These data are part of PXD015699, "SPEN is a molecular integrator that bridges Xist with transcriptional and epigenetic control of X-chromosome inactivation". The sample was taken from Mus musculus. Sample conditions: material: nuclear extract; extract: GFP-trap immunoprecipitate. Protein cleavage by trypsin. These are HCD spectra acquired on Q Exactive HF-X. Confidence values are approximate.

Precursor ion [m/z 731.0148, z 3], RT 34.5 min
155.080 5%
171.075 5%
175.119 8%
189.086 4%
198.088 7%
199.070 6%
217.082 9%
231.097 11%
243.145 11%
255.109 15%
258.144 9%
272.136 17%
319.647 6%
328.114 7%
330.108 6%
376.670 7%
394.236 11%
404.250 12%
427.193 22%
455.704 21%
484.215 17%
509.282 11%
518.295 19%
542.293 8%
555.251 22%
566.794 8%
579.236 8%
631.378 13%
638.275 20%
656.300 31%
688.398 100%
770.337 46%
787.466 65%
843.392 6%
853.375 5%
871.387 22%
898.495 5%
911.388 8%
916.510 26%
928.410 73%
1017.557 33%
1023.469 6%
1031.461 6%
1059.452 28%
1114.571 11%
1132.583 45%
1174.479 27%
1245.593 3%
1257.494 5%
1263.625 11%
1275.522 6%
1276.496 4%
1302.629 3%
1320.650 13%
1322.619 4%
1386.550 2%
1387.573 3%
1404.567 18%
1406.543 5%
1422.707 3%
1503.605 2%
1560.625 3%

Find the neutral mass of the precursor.
Neutral mass = 3 × (m/z − 1.00728) = 2190.023 Da.

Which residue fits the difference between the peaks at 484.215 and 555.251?
With a residue mass of 71.037, alanine (A) matches the gap of 71.036.

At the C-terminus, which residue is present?
The residue is lysine (K).

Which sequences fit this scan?
DRPDATNTGMDTEVGLNKEK
P(correct): 0.98
Not ruled out: -

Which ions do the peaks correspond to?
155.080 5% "unassigned"
171.075 5% "unassigned"
175.119 8% "unassigned"
189.086 4% "internal-DT-CO"
198.088 7% "unassigned"
199.070 6% "internal-DT-H2O"
217.082 9% "internal-DT"
231.097 11% "internal-TE"
243.145 11% "internal-NK"
255.109 15% "b2-NH3"
258.144 9% "y2-H2O"
272.136 17% "b2"
319.647 6% "b6-H2O(2+)"
328.114 7% "unassigned"
330.108 6% "unassigned"
376.670 7% "b7-H2O(2+)"
394.236 11% "y7(2+)"
404.250 12% "y3"
427.193 22% "b8-H2O(2+)"
455.704 21% "b9-H2O(2+)"
484.215 17% "b4"
509.282 11% "y9(2+)"
518.295 19% "y4"
542.293 8% "unassigned"
555.251 22% "b5"
566.794 8% "y10(2+)"
579.236 8% "unassigned"
631.378 13% "y5"
638.275 20% "unassigned"
656.300 31% "b6"
688.398 100% "y6"
770.337 46% "b7"
787.466 65% "y7"
843.392 6% "a8"
853.375 5% "b8-H2O"
871.387 22% "b8"
898.495 5% "y8-H2O"
911.388 8% "b9-NH3"
916.510 26% "y8"
928.410 73% "b9"
1017.557 33% "y9"
1023.469 6% "unassigned"
1031.461 6% "a10"
1059.452 28% "b10"
1114.571 11% "y10-H2O"
1132.583 45% "y10"
1174.479 27% "b11"
1245.593 3% "unassigned"
1257.494 5% "unassigned"
1263.625 11% "y11"
1275.522 6% "b12"
1276.496 4% "unassigned"
1302.629 3% "y12-H2O"
1320.650 13% "y12"
1322.619 4% "unassigned"
1386.550 2% "b13-H2O"
1387.573 3% "unassigned"
1404.567 18% "b13"
1406.543 5% "unassigned"
1422.707 3% "unassigned"
1503.605 2% "unassigned"
1560.625 3% "unassigned"

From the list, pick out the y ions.
y3, y4, y5, y6, y7, y8, y9, y10, y11 and y12.

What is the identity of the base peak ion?
The ion at m/z 688.398 is y6, corresponding to the last 6 residues (GLNKEK), charge 1+.